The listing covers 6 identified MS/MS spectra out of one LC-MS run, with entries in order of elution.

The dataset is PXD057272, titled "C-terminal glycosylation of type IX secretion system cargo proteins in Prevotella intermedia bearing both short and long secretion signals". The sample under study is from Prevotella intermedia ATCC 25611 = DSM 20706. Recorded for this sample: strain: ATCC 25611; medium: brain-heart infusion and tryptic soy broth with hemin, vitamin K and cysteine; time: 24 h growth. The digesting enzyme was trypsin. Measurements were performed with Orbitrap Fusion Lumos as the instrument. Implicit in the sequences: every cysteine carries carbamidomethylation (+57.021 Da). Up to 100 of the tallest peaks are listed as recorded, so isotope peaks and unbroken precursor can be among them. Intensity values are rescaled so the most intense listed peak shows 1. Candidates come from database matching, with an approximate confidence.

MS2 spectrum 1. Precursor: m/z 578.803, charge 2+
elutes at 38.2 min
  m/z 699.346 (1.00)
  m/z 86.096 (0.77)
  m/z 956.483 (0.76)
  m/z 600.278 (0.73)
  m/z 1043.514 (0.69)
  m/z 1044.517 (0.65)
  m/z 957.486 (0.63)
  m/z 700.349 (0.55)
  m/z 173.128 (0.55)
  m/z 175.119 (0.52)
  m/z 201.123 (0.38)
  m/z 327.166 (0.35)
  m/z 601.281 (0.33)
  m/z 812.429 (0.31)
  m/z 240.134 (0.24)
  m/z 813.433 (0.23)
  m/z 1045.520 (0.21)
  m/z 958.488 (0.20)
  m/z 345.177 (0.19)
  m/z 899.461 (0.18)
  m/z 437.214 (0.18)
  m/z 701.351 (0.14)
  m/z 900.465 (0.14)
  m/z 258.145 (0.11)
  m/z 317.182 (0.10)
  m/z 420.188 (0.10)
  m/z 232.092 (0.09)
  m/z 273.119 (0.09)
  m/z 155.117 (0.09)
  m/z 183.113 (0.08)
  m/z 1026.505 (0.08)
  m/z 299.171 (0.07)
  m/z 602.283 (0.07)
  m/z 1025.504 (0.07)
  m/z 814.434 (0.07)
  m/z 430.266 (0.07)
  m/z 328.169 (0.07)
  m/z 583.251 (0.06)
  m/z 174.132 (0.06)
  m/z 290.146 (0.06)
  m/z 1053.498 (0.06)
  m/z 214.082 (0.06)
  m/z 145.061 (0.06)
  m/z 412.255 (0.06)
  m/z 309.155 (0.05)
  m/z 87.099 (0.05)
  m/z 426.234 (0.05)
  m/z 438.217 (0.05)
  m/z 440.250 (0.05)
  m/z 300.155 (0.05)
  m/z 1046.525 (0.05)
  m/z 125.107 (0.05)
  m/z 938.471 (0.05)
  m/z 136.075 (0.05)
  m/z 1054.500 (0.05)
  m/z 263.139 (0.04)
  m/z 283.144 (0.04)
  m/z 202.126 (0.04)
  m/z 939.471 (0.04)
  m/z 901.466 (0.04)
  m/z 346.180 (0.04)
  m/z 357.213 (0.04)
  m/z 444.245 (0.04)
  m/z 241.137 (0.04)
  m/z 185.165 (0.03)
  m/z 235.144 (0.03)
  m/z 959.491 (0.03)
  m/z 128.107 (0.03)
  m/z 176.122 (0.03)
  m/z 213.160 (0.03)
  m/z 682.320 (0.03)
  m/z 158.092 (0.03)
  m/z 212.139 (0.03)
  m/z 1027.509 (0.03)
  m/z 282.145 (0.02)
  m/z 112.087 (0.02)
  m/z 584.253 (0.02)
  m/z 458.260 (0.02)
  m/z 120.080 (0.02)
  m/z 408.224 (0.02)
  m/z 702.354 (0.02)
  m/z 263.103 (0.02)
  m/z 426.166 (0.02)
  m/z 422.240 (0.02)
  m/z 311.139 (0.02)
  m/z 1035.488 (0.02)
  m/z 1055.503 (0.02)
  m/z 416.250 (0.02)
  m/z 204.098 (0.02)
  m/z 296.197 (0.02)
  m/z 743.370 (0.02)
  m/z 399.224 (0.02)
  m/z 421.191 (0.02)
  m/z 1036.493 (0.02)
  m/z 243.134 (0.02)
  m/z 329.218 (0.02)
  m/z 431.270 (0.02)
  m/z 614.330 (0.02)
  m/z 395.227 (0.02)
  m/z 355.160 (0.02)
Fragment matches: 175.119 [y1 +R], 290.146 [y2 +D], 437.214 [y3 +F], 600.278 [y4 +Y], 699.346 [y5 +V], 812.429 [y6 +I], 899.461 [y7 +S], 956.483 [y8 +G], 1043.514 [y9 +S], 201.123 [b2 +LS], 258.145 [b3 +G], 345.177 [b4 +S], 458.260 [b5 +I], 158.092 [y1-NH3], 273.119 [y2-NH3], 420.188 [y3-NH3], 583.251 [y4-NH3], 682.320 [y5-NH3], 938.471 [y8-H2O], 1025.504 [y9-H2O], 183.113 [b2-H2O], 240.134 [b3-H2O], 327.166 [b4-H2O], 440.250 [b5-H2O], 173.128 [a2], 317.182 [a4], 430.266 [a5], 145.061 [internal-SG], 185.165 [internal-IV-CO], 213.160 [internal-IV], 214.082 [internal-SGS-H2O], 232.092 [internal-SGS], 235.144 [internal-VY-CO], 263.103 [internal-FD], 263.139 [internal-VY], 283.144 [internal-YF-CO], 311.139 [internal-YF], 357.213 [internal-GSIV], 426.166 [internal-YFD], 86.096 [immonium L/I], 112.087 [immonium R-NH3], 120.080 [immonium F], 136.075 [immonium Y], 87.099 [immonium L/I iso1], 174.132 [a2 iso1], 176.122 [y1 iso1], 202.126 [b2 iso1], 241.137 [b3-H2O iso1], 328.169 [b4-H2O iso1], 346.180 [b4 iso1], 421.191 [y3-NH3 iso1], 431.270 [a5 iso1], 438.217 [y3 iso1], 584.253 [y4-NH3 iso1], 601.281 [y4 iso1], 602.283 [y4 iso2], 700.349 [y5 iso1], 701.351 [y5 iso2], 702.354 [y5 iso3], 813.433 [y6 iso1], 814.434 [y6 iso2], 900.465 [y7 iso1], 901.466 [y7 iso2], 939.471 [y8-H2O iso1], 957.486 [y8 iso1], 958.488 [y8 iso2], 959.491 [y8 iso3], 1026.505 [y9-H2O iso1], 1027.509 [y9-H2O iso2], 1044.517 [y9 iso1], 1045.520 [y9 iso2], 1046.525 [y9 iso3]
Top hit: LSGSIVYFDR, probability 99%
Formula: C53H81N13O16; Calculated monoisotopic mass: 1155.5924 Da; Bonds covered: 9 of 9

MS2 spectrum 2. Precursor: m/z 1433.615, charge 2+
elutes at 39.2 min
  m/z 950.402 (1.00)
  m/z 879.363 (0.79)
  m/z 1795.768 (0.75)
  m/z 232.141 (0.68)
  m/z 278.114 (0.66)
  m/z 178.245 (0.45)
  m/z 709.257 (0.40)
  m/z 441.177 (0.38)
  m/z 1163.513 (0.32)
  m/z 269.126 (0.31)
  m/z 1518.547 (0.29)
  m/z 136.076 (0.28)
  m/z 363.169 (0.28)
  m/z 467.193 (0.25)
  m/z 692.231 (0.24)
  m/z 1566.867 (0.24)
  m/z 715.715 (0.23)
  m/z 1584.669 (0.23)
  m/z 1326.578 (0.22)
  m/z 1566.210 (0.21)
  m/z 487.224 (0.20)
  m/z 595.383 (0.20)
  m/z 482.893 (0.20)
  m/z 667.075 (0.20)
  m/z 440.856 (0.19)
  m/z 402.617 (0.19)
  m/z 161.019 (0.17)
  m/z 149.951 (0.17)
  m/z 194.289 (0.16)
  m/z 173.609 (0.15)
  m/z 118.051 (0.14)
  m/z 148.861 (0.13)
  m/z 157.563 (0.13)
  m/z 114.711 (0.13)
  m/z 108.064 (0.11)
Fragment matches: 232.141 [y2 +GR], 709.257 [y6], 879.363 [y8 +GI], 950.402 [y9 +A], 1163.513 [y11 +NV], 1326.578 [y12 +Y], 1584.669 [y15 +GSN], 1795.768 [y17 +PN], 278.114 [b2 +YN], 441.177 [b3 +Y], 692.231 [y6-NH3], 269.126 [internal-PGN], 363.169 [internal-YAQ], 136.076 [immonium Y]
Top hit: YNYAQYPGNPNGSNYNVAGICSDDGR, probability 90%
Formula: C121H172N36O44S; Calculated monoisotopic mass: 2865.2049 Da; Bonds covered: 10 of 25

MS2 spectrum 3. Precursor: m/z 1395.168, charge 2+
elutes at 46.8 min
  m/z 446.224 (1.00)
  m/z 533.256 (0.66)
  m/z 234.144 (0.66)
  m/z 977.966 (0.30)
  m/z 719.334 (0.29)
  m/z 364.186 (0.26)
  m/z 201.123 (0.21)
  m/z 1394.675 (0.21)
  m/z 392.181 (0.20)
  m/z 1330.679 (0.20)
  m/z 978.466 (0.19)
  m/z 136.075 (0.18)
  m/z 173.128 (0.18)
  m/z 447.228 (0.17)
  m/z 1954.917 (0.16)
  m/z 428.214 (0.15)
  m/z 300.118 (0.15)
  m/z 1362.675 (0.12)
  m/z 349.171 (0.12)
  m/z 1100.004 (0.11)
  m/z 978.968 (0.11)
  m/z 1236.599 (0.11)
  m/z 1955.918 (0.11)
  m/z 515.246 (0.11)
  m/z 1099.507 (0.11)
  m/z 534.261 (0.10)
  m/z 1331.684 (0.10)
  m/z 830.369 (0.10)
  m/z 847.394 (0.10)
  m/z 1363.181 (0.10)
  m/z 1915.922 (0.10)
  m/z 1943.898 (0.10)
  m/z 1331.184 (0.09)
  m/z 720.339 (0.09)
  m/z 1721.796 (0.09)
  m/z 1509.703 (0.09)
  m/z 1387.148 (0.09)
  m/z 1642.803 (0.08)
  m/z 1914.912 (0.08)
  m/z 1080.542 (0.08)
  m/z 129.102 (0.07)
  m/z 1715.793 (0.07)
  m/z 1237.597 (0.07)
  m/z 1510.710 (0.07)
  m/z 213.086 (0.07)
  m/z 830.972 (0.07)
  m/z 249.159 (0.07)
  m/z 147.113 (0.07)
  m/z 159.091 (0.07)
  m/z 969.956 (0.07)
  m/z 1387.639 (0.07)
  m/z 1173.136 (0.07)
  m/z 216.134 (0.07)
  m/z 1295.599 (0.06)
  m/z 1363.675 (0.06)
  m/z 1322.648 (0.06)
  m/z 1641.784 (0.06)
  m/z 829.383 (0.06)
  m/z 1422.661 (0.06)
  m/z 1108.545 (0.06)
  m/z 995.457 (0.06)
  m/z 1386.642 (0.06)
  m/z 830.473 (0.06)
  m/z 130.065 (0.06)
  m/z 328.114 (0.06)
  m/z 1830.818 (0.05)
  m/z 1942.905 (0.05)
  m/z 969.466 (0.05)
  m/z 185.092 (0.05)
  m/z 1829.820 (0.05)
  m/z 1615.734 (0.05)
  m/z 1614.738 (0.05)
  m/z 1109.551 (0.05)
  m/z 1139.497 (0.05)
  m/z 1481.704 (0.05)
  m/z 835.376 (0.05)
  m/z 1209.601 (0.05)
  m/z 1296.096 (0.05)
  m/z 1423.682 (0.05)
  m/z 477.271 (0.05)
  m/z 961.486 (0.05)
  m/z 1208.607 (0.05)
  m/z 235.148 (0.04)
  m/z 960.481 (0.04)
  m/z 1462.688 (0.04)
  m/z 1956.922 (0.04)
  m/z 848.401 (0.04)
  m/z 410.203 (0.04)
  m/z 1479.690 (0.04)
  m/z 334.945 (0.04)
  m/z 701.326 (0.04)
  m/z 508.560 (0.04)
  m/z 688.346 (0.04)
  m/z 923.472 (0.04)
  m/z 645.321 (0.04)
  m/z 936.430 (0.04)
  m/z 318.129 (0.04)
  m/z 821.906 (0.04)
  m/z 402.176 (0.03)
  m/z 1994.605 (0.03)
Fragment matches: 147.113 [y1 +K], 234.144 [y2 +S], 349.171 [y3 +D], 446.224 [y4 +P], 533.256 [y5 +S], 719.334 [y6 +W], 847.394 [y7 +Q], 960.481 [y8 +I], 1322.648 [y11 +FTN], 1641.784 [y13 +RY], 1954.917 [y16 +PTD], 977.966 [y16++], 1099.507 [y19++ +AGD], 201.123 [b2 +TV], 364.186 [b3 +Y], 477.271 [b4 +L], 835.376 [b8], 1614.738 [b14], 1715.793 [b15 +T], 1829.820 [b16 +N], 1942.905 [b17 +I], 129.102 [y1-H2O], 216.134 [y2-H2O], 428.214 [y4-H2O], 515.246 [y5-H2O], 701.326 [y6-H2O], 829.383 [y7-H2O], 830.369 [y7-NH3], 645.321 [b6-H2O], 173.128 [a2], 1914.912 [a17], 1386.642 [precursor-NH3++], 185.092 [internal-SP], 213.086 [internal-DP], 300.118 [internal-SPD], 392.181 [internal-YLD], 402.176 [internal-QWS], 136.075 [immonium Y], 159.091 [immonium W], 235.148 [y2 iso1], 447.228 [y4 iso1], 534.261 [y5 iso1], 720.339 [y6 iso1], 848.401 [y7 iso1], 961.486 [y8 iso1], 978.466 [y16++ iso1], 978.968 [y16++ iso2], 1100.004 [y19++ iso1], 1387.148 [precursor-NH3++ iso1], 1387.639 [precursor-NH3++ iso2], 1615.734 [b14 iso1], 1830.818 [b16 iso1], 1915.922 [a17 iso1], 1943.898 [b17 iso1], 1955.918 [y16 iso1], 1956.922 [y16 iso2]
Top hit: TVYLDAGDPTDRYFTNIQWSPDSK, probability 90%
Formula: C125H181N31O42; Calculated monoisotopic mass: 2788.2980 Da; Bonds covered: 17 of 23

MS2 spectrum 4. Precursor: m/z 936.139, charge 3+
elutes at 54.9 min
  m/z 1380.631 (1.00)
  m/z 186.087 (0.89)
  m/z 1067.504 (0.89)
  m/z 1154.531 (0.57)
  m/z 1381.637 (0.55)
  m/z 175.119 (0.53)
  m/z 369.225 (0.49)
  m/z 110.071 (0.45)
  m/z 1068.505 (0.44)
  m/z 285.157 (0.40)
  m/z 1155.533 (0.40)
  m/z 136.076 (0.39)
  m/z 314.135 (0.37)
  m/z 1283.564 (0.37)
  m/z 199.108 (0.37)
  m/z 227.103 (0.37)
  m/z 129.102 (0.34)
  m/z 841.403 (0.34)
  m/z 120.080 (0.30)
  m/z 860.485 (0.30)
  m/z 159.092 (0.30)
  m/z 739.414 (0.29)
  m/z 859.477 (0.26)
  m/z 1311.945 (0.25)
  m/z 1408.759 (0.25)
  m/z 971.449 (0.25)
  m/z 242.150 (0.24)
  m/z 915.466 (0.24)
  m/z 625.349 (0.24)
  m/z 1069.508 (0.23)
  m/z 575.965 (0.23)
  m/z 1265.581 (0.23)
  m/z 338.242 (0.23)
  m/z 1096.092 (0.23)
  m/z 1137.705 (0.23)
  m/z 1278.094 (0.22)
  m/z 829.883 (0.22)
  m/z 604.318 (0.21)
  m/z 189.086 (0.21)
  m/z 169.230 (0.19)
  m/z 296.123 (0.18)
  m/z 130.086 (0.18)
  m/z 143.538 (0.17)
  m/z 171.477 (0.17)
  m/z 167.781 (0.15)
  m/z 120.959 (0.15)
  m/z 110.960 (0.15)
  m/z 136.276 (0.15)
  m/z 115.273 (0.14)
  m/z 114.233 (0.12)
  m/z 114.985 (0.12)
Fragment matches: 175.119 [y1 +R], 841.403 [y6], 1067.504 [y8 +PE], 1154.531 [y9 +S], 1283.564 [y10 +E], 1380.631 [y11 +P], 186.087 [b2 +GQ], 285.157 [b3 +V], 1265.581 [y10-H2O], 1408.759 [b13-H2O], 199.108 [internal-PE-CO], 227.103 [internal-PE], 296.123 [internal-PES-H2O], 314.135 [internal-PES], 110.071 [immonium H], 120.080 [immonium F], 136.076 [immonium Y], 1068.505 [y8 iso1], 1069.508 [y8 iso2], 1155.533 [y9 iso1], 1381.637 [y11 iso1]
Top hit: GQVVLLNFHAFSLPESPEYIMQMR, probability 90%
Formula: C128H196N32O35S2; Calculated monoisotopic mass: 2805.3982 Da; Bonds covered: 8 of 23

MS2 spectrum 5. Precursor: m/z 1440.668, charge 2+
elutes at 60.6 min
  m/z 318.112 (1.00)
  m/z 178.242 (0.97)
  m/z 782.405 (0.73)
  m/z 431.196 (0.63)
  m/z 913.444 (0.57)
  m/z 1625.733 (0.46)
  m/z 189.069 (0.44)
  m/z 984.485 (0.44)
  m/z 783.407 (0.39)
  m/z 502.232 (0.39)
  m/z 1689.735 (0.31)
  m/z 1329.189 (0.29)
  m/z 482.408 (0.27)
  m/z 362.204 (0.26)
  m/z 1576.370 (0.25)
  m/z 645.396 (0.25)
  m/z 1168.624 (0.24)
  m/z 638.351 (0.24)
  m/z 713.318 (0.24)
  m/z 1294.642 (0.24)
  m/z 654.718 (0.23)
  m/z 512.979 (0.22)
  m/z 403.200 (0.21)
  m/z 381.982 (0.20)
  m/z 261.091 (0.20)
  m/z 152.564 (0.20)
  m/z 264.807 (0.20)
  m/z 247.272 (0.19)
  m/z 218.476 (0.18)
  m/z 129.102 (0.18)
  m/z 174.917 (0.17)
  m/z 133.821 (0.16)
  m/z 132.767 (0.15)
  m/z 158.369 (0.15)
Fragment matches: 362.204 [y3 +TNK], 638.351 [y5 +YL], 782.405 [y7 +GS], 913.444 [y8 +M], 984.485 [y9 +A], 1689.735 [y15], 189.069 [b2 +GM], 318.112 [b3 +E], 431.196 [b4 +L], 129.102 [y1-H2O], 1294.642 [y12-CH4SO], 403.200 [a4], 261.091 [internal-ME], 783.407 [y7 iso1]
Top hit: GMELIASENFVSDEVM[Oxidation]QAMGSYLTNK, probability 90%
Formula: C122H194N30O44S3; Calculated monoisotopic mass: 2879.3027 Da; Bonds covered: 9 of 25

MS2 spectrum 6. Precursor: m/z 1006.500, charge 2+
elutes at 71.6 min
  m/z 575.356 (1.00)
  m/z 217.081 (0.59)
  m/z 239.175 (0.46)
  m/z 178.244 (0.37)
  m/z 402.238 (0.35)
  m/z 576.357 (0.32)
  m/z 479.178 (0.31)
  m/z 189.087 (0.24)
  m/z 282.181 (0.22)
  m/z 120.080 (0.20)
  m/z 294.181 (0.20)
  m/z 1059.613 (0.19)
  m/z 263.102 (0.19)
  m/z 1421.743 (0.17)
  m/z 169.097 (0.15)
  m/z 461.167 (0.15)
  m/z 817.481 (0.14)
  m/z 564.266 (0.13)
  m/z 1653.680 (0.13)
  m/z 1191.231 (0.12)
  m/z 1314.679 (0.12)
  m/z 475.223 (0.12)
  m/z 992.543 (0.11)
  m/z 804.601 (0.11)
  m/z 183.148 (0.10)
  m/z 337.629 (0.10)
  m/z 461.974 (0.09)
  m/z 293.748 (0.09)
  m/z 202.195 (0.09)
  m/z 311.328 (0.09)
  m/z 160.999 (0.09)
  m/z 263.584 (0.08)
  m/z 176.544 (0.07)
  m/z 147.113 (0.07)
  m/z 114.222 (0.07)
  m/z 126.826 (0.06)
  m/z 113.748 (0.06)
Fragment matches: 147.113 [y1 +K], 294.181 [y2 +F], 575.356 [y5 +PAL], 817.481 [y7 +EI], 1059.613 [y9 +LE], 217.081 [b2 +SE], 479.178 [b4 +FD], 461.167 [b4-H2O], 189.087 [a2], 169.097 [internal-PA], 263.102 [internal-FD], 282.181 [internal-IPA], 475.223 [internal-ITEM], 120.080 [immonium F], 576.357 [y5 iso1]
Top hit: SEFDITEMLEEIPALFK, probability 90%
Formula: C92H142N18O30S; Calculated monoisotopic mass: 2010.9860 Da; Bonds covered: 7 of 16